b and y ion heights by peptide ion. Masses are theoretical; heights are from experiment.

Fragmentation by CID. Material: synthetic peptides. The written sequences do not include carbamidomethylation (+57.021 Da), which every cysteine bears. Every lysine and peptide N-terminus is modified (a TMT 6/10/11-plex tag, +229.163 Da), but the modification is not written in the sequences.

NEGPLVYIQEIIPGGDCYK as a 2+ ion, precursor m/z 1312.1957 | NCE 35
(473.26 300) <b2>
(530.28 200) <b3>
(539.34 200) <y2>
(627.33 200) <b4>
(699.37 1600) <y3>
(740.41 900) <b5>
(811.43 400) <y12++>
(814.40 100) <y4>
(839.48 1801) <b6>
(871.42 200) <y5>
(928.44 400) <y6>
(1002.55 1400) <b7>
(1025.49 10000) <y7>
(1115.63 1200) <b8>
(1138.58 1801) <y8>
(1243.69 700) <b9>
(1251.66 700) <y9>
(1372.73 1300) <b10>
(1380.70 500) <y10>
(1485.82 2600) <b11>
(1508.76 400) <y11>
(1598.90 4399) <b12>
(1621.85 600) <y12>
(1784.91 1100) <y13>
(1883.98 100) <y14>
(1925.02 400) <b16>

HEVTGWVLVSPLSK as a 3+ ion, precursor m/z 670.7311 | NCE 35
(337.23 1300) <y4++>
(376.28 1500) <y1>
(377.21 200) <b5++>
(380.74 800) <y5++>
(430.28 100) <y6++>
(463.31 2100) <y2>
(470.25 1500) <b6++>
(486.82 300) <y7++>
(519.78 3601) <b7++>
(576.39 10000) <y3>
(595.34 200) <b3>
(625.86 9399) <b9++>
(657.90 100) <y10++>
(696.39 100) <b4>
(708.43 200) <y11++>
(717.90 200) <b11++>
(753.41 200) <b5>
(760.48 5200) <y5>
(774.44 1300) <b12++>
(817.96 1801) <b13++>
(859.55 1100) <y6>
(939.49 500) <b6>
(972.63 300) <y7>
(1038.56 900) <b7>
(1151.64 500) <b8>
(1250.71 400) <b9>
(1337.74 400) <b10>

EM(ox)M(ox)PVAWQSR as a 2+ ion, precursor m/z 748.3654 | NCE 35
(359.21 6665) <b1>
(576.29 3333) <y4>
(647.33 3333) <y5>
(653.28 3333) <b3>
(843.45 10000) <y7>
(920.44 3333) <b6>
(1137.52 3333) <y9>

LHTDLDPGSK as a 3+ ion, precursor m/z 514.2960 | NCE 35
(291.18 100) <b3++>
(309.19 8701) <y4++>
(348.70 1400) <b4++>
(366.71 800) <y5++>
(376.28 700) <y1>
(405.24 1100) <b5++>
(423.25 300) <y6++>
(463.31 10000) <y2>
(480.31 300) <b2>
(520.33 1200) <y3>
(531.29 200) <y8++>
(539.79 700) <b8++>
(581.36 100) <b3>
(583.31 200) <b9++>
(599.82 200) <y9++>
(617.38 5698) <y4>
(696.39 200) <b4>
(732.41 500) <y5>
(809.47 400) <b5>
(845.49 100) <y6>
(924.50 2900) <b6>

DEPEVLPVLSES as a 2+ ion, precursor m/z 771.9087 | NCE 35
(322.12 300) <y3>
(435.21 400) <y4>
(474.24 500) <b2>
(631.33 5898) <y6>
(700.34 300) <b4>
(744.41 2900) <y7>
(799.40 3701) <b5>
(843.48 100) <y8>
(912.49 10000) <b6>
(1069.58 500) <y10>
(1108.61 1400) <b8>
(1221.69 1300) <b9>
(1308.72 300) <b10>

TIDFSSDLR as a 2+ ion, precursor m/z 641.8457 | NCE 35
(288.20 6699) <y2>
(289.15 500) <y5++>
(331.22 200) <b1>
(444.30 200) <b2>
(559.33 3101) <b3>
(706.40 300) <b4>
(724.36 2400) <y6>
(793.43 100) <b5>
(839.39 200) <y7>
(880.46 100) <b6>
(952.47 300) <y8>
(995.49 10000) <b7>
(1108.57 200) <b8>

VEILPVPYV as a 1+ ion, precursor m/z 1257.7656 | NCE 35
(378.20 200) <y3>
(458.28 2600) <b2>
(571.37 4800) <b3>
(574.32 300) <y5>
(684.45 9800) <b4>
(687.41 200) <y6>
(781.50 2500) <b5>
(880.57 10000) <b6>
(977.62 200) <b7>
(1140.69 2200) <b8>

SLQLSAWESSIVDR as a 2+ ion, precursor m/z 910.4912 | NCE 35
(290.15 300) <y2>
(317.20 2000) <b1>
(389.21 600) <y3>
(403.21 300) <y7++>
(430.29 2700) <b2>
(502.30 700) <y4>
(531.76 300) <y9++>
(558.34 8701) <b3>
(589.33 1300) <y5>
(631.82 200) <y11++>
(671.43 6001) <b4>
(676.36 7998) <y6>
(758.46 4700) <b5>
(805.41 2600) <y7>
(829.50 6699) <b6>
(991.48 4399) <y8>
(1015.58 3301) <b7>
(1062.52 3799) <y9>
(1144.62 6699) <b8>
(1149.55 9199) <y10>
(1231.65 1600) <b9>
(1262.64 5898) <y11>
(1318.68 1000) <b10>
(1390.70 3401) <y12>
(1431.77 800) <b11>
(1503.78 2700) <y13>
(1530.84 1200) <b12>
(1645.86 10000) <b13>

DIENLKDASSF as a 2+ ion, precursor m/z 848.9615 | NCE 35
(345.20 800) <b1>
(458.28 400) <b2>
(586.36 900) <b6++>
(587.32 1200) <b3>
(643.87 10000) <b7++>
(676.87 100) <y10++>
(679.39 1400) <b8++>
(701.37 800) <b4>
(722.91 2000) <b9++>
(766.42 1700) <b10++>
(814.45 500) <b5>
(883.47 500) <y6>
(996.56 300) <y7>
(1110.60 800) <y8>
(1239.64 500) <y9>
(1352.73 600) <y10>

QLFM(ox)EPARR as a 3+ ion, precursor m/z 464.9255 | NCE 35
(175.12 1428) <y1>
(250.16 10000) <y4++>
(358.23 1428) <b1>
(471.31 4285) <b2>
(499.31 2856) <y4>
(609.83 4285) <b8++>
(618.38 8569) <b3>
(894.46 1428) <b5>

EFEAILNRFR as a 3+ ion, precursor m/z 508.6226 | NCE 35
(175.12 600) <y1>
(239.65 100) <y3++>
(296.67 200) <y4++>
(322.19 700) <y2>
(353.21 700) <y5++>
(359.21 800) <b1>
(409.75 400) <y6++>
(445.27 10000) <y7++>
(478.29 400) <y3>
(583.33 1700) <y9++>
(592.33 600) <y4>
(601.84 2200) <b8++>
(635.32 4900) <b3>
(675.37 2600) <b9++>
(705.42 700) <y5>
(706.36 4500) <b4>
(818.50 200) <y6>
(819.45 1899) <b5>
(932.53 200) <b6>

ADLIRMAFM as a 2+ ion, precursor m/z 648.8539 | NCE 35
(297.13 1100) <y2>
(301.21 1100) <b1>
(368.16 300) <y3>
(384.70 100) <y6++>
(399.76 3701) <b5++>
(416.23 9302) <b2>
(465.28 1500) <b6++>
(499.20 200) <y4>
(500.79 3799) <b7++>
(529.32 3701) <b3>
(574.33 4500) <b8++>
(642.40 600) <b4>
(655.31 700) <y5>
(768.39 1000) <y6>
(798.50 300) <b5>
(881.47 10000) <y7>
(929.54 200) <b6>
(996.50 1899) <y8>
(1000.58 700) <b7>
(1147.65 300) <b8>